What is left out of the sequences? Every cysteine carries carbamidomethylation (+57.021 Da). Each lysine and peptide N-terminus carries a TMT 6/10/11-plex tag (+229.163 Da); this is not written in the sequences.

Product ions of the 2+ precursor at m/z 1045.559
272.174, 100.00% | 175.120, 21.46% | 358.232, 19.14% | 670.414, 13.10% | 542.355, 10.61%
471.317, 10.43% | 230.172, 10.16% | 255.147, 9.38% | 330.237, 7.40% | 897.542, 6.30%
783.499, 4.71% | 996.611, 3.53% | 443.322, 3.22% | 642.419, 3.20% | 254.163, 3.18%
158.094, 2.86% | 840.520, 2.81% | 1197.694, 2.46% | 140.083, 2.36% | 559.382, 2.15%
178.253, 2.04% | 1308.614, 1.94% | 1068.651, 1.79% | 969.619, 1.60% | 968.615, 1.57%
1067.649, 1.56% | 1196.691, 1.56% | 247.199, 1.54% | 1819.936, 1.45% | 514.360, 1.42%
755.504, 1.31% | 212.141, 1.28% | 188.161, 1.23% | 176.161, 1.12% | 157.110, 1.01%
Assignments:
  272.17 y2
  175.12 y1
  358.23 b1
  670.41 b4
  542.36 b3
  471.32 b2
  230.17 cleaved tag
  255.15 y2-17
  330.24 a1
  897.54 b7
  783.50 b5
  996.61 b8
  443.32 a2
  642.42 a4
  254.16 y2-18
  158.09 y1-17
  840.52 b6
  1068.65 b9 13C
  969.62 a8 13C
  968.62 a8
  1067.65 b9
  1196.69 b10
  514.36 a3
  755.50 a5
  157.11 y1-18
ID: QLAQLGGVAECFLSDPR
Match probability: 99%
Modifications: only the fixed ones; Elemental formula: C88[13C]4H149N24[15N]O28S; Calculated monoisotopic mass: 2089.0829 Da; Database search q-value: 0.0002; Source protein: Precorrin-8X methylmutase CbiC/CobH (Dhaf_1303, B8G241); Species: Desulfitobacterium hafniense; Measured neutral mass: 2089.103 Da

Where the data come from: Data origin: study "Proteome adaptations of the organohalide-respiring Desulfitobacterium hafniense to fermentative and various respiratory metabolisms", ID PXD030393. Sample from Desulfitobacterium hafniense DCB-2. Sample conditions: strain: DCB-2; material: cells; extract: OFF-Gel peptide fraction; fraction: 02. The proteins were cleaved with trypsin. Spectra were acquired by HCD fragmentation; the instrument was Orbitrap Fusion Lumos.